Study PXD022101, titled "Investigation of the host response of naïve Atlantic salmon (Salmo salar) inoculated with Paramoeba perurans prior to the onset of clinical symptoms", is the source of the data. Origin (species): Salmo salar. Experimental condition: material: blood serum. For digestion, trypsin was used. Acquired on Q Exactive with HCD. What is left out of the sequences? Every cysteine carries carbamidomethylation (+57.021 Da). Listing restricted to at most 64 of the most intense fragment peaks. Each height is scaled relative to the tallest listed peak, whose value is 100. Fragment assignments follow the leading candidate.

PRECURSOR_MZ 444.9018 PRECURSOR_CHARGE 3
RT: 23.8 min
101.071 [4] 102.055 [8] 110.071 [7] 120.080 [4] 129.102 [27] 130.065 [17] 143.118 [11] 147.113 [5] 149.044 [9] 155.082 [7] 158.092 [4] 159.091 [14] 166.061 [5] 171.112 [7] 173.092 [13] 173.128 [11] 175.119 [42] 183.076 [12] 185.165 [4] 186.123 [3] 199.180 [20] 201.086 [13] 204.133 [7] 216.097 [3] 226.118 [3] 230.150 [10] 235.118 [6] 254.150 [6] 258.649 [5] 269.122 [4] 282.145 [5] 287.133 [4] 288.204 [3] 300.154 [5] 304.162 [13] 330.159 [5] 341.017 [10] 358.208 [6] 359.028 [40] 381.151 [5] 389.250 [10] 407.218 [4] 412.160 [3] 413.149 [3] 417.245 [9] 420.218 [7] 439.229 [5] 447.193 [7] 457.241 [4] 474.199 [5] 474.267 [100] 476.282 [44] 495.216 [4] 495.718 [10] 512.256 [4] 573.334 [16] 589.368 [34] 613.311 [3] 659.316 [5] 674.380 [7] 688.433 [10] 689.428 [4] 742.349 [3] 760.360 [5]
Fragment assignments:
- Imm-Q, 101.071
- Imm-E, 102.055
- y1-NH3, 158.092
- Imm-W, 159.091
- y1, 175.119
- b2, 230.150
- y2-NH3, 287.133
- y2, 304.162
- b5++, 330.159
- b3, 358.208
- y3, 417.245
- prec-NH3+++, 439.229
- y4-NH3, 457.241
- y4, 474.267
- y5, 573.334
- b5, 659.316
- y6, 674.380
- b6-H2O, 742.349
- b6, 760.360
First choice: TKQWDTVGLER
Confidence: 99%
Mods: none
Calculated monoisotopic mass: 1331.6834 Da
Error: +0.2 ppm
Intensity explained: 38%
Bonds covered: 8 of 10
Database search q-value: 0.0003
Protein match: Complement C3 isoform X1 (LOC106564830, A0A1S3L7F1)
Position in protein: 1021-1031
Organism: Salmo salar
Neutral mass: 1331.684 Da
Stretches of unproven order: T1-K2, W4-D5
Another precursor seems to contribute: EAVLSTLR (2+, m/z 444.76): b2 201.086, y2 288.204, b3 300.154, y3 389.250, y4 476.282, y5 589.368, y6 688.433